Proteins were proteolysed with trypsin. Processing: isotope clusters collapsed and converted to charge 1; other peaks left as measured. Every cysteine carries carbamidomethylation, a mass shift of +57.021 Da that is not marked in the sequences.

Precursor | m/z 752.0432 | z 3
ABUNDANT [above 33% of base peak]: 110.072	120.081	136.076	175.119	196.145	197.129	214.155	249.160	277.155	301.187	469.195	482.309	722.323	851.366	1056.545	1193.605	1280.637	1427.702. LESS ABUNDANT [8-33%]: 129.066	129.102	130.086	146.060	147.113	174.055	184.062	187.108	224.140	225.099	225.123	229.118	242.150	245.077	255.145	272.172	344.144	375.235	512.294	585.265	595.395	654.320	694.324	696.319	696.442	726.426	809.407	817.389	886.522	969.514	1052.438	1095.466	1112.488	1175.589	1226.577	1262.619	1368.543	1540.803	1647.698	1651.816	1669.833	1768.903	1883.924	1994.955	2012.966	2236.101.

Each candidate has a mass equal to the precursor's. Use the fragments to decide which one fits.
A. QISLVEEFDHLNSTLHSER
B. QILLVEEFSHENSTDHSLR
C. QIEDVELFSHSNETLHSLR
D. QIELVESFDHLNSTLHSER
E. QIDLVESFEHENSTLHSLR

Answer: C

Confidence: firm, 99%
Matched peaks:
ion	m/z
H immonium	110.07
F immonium	120.08
y1	175.12
a2	214.16
b2-H2O	224.14
internal SH	225.10
b2-NH3	225.12
internal VE	229.12
b2	242.15
internal ED	245.08
internal EDV	344.14
y3	375.24
b4-NH3	469.20
y4	512.29
b6-H2O	696.32
y6	726.43
b7-H2O	809.41
y8	969.51
y9	1056.55
y10-H2O	1175.59
y10	1193.61
y11-H2O	1262.62
y11	1280.64
y12	1427.70
y13	1540.80
y14-H2O	1651.82
y14	1669.83
y15	1768.90
y16	1883.92
y17-H2O	1994.96
y17	2012.97